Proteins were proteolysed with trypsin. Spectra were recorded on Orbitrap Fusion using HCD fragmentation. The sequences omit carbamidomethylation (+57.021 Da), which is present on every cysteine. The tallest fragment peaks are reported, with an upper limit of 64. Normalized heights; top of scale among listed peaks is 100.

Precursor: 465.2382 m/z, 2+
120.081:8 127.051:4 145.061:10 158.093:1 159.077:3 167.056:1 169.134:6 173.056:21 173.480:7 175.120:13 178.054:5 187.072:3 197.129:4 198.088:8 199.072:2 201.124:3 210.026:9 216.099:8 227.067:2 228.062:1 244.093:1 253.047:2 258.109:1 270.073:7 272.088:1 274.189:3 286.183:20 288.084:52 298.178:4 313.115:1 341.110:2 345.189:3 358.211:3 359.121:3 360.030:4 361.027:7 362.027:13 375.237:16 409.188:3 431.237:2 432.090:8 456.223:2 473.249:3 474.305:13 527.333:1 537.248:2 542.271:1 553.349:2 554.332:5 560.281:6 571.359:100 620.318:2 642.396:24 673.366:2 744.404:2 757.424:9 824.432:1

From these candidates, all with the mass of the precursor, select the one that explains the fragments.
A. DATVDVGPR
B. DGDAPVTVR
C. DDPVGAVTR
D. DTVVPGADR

B, sequence DGDAPVTVR.

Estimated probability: 99%
Fragment annotation: 145.061 -> a2, 158.093 -> y1-NH3, 159.077 -> internal DA-CO, 169.134 -> internal PV-CO, 173.056 -> b2, 175.120 -> y1, 187.072 -> internal DA, 197.129 -> internal PV, 201.124 -> internal VT, 244.093 -> internal GDA, 270.073 -> b3-H2O, 274.189 -> y2, 286.183 -> y5²⁺, 288.084 -> b3, 298.178 -> internal PVT, 341.110 -> b4-H2O, 358.211 -> y3-NH3, 359.121 -> b4, 375.237 -> y3, 474.305 -> y4, 553.349 -> y5-H2O, 554.332 -> y5-NH3, 571.359 -> y5, 642.396 -> y6, 757.424 -> y7